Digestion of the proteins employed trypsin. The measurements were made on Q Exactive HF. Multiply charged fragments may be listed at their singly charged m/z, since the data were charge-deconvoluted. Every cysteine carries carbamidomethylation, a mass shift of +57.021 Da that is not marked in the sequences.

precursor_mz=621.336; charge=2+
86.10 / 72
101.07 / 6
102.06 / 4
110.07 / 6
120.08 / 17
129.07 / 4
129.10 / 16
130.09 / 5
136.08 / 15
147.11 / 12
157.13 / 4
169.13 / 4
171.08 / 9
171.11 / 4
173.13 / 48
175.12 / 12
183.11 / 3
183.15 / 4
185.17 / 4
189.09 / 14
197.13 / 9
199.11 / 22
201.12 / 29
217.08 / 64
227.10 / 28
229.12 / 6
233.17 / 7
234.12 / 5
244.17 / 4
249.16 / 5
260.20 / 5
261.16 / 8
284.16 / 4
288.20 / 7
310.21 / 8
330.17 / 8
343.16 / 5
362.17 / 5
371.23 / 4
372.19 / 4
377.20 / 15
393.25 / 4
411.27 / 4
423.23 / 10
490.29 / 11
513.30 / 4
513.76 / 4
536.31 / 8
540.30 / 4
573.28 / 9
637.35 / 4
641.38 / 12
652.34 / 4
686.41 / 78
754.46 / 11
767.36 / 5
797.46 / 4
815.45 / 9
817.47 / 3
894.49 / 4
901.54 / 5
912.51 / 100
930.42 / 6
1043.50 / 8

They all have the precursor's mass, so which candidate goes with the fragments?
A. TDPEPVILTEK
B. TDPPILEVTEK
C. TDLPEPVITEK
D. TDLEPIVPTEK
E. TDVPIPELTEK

Option C.

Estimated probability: 0.99
Ion assignments:
- y1, 147.11
- y3, 377.20
- y4, 490.29
- y6, 686.41
- y7, 815.45
- y8, 912.51
- y9++, 513.30
- b2, 217.08
- b3, 330.17
- y1-H2O, 129.10
- y1-NH3, 130.09
- y8-H2O, 894.49
- a2, 189.09
- internal-PV-CO, 169.13
- internal-PV, 197.13
- internal-PE-CO, 199.11
- internal-DL-CO, 201.12
- internal-PE, 227.10
- internal-DL, 229.12
- internal-PVI, 310.21
- internal-PEPV, 423.23
- internal-PEPVI, 536.31
- internal-PVITE, 540.30
- Imm-L/I, 86.10
- Imm-E, 102.06